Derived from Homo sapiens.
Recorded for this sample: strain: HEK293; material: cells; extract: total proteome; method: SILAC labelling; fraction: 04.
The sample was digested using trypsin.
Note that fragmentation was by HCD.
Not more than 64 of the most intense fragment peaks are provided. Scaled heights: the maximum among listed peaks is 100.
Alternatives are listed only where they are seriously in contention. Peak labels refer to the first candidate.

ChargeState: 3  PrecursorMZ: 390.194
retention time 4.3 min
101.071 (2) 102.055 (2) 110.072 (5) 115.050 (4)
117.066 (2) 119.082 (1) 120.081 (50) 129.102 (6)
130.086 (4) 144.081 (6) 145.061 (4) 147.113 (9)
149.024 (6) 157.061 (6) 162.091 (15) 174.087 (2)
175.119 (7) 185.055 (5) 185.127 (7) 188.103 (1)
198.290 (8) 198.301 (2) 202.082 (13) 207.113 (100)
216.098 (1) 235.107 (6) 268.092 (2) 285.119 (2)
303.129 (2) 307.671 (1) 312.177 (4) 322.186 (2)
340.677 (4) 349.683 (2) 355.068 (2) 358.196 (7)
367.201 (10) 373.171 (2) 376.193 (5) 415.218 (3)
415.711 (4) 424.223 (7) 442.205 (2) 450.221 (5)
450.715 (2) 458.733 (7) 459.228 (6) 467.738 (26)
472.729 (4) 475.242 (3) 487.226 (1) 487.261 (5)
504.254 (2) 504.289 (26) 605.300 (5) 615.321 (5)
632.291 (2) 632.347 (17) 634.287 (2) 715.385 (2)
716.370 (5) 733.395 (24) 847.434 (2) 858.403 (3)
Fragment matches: immonium Q 101.071, immonium F 120.081, y1-H2O 129.102, y1-NH3 130.086, y1 147.113, int SN-CO 174.087, int NT-CO 188.103, int SN 202.082, a2 207.113, int NT 216.098, b2 235.107, int SNT-H2O 285.119, int SNT 303.129, y5-H2O++ 307.671, y6-H2O++ 358.196, y6++ 367.201, y7-H2O++ 415.218, y7-NH3++ 415.711, y7++ 424.223, y8-H2O++ 458.733, y8-NH3++ 459.228, y8++ 467.738, y4-NH3 487.261, y4 504.289, y5-NH3 615.321, y5 632.347, y6-H2O 715.385, y6-NH3 716.370, y6 733.395, y7 847.434
Putative peptide: SFSNTQNSRK
Assignment confidence: 0.99
Lower-ranked matches: none
Modifications: none | Calculated monoisotopic mass: 1167.5632 Da | Intensity explained: 73% | Precursor neutral mass: 1167.560 Da | Order taken from the database: S1-F2, N7-R9